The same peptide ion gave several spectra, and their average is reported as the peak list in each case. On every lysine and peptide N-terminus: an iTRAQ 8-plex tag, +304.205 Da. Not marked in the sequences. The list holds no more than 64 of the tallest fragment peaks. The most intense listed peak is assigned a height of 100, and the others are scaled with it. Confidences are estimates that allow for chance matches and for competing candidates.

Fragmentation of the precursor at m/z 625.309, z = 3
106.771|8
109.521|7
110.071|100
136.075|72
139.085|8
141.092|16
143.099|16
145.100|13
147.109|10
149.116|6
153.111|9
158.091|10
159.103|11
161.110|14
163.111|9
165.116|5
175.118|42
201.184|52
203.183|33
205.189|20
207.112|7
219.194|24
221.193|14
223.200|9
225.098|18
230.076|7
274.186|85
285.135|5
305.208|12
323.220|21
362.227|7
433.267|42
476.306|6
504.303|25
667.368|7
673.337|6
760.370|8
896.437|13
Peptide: QAYNDAFSHFDVR
Match probability: 99%
Modifications: only the fixed ones | Molecular formula: C77[13C]7H120N23[15N]O25 | Share of listed intensity explained: 59% | Bonds covered: 8 of 12 | From protein: Haloacid dehalogenase-like hydrolase domain-containing protein At4g39970 (At4g39970, Q680K2) | Residues whose order the peaks leave open: N4-D5, A6-F7, H9-D11
Assigned peaks:
106.771|8 = unknown
109.521|7 = unknown
110.071|100 = H immonium
136.075|72 = Y immonium
139.085|8 = unknown
141.092|16 = unknown
143.099|16 = unknown
145.100|13 = unknown
147.109|10 = unknown
149.116|6 = unknown
153.111|9 = unknown
158.091|10 = y1-NH3
159.103|11 = unknown
161.110|14 = unknown
163.111|9 = unknown
165.116|5 = unknown
175.118|42 = y1
201.184|52 = unknown
203.183|33 = unknown
205.189|20 = unknown
207.112|7 = unknown
219.194|24 = unknown
221.193|14 = unknown
223.200|9 = unknown
225.098|18 = internal SH
230.076|7 = internal ND
274.186|85 = y2
285.135|5 = internal HF
305.208|12 = cleaved tag
323.220|21 = unknown
362.227|7 = unknown
433.267|42 = b1
476.306|6 = a2
504.303|25 = b2
667.368|7 = b3
673.337|6 = y5
760.370|8 = y6
896.437|13 = b5

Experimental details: Origin (species): Arabidopsis thaliana. Fragmentation used: HCD.